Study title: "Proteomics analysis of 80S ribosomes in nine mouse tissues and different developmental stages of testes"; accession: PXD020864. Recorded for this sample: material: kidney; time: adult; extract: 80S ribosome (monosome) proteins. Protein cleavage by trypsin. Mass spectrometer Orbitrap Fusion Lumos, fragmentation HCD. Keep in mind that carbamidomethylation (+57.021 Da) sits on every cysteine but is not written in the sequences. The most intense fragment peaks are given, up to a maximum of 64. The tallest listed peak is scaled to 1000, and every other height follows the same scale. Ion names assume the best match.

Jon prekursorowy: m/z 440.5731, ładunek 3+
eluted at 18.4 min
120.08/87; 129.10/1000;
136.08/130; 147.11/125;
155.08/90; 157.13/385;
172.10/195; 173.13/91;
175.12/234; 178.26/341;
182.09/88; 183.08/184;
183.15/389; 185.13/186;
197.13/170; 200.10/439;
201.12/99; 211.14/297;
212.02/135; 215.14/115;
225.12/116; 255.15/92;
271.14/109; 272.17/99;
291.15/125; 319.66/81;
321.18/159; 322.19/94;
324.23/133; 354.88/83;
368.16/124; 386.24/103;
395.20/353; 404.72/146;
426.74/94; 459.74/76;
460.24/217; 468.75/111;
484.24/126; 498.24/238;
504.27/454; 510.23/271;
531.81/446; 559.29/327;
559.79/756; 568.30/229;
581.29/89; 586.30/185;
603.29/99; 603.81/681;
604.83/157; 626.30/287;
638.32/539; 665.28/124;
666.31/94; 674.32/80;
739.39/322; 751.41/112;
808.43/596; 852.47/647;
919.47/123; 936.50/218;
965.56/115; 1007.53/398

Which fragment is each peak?
imm. Y 136.08, a2 157.13, y1 175.12, b2 185.13, int(AQ) 200.10, int(AQA) 271.14, y5 2+ 319.66, y3 395.20, y7 2+ 404.72, y8-H2O 2+ 459.74, y8-NH3 2+ 460.24, y8 2+ 468.75, y9 2+ 504.27, y4 510.23, y10-H2O 2+ 559.29, y10-NH3 2+ 559.79, y10 2+ 568.30, y11 2+ 603.81, y5 638.32, y6 751.41, y7 808.43, y8-NH3 919.47, y8 936.50, y9 1007.53

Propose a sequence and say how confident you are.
{"IAQAQGLKDGYR": "almost certain, 99%"}
Likely co-fragmented peptide: MKPILLQGHER (3+), giving y4 498.24, y5 626.30, y6 739.39, y7 852.47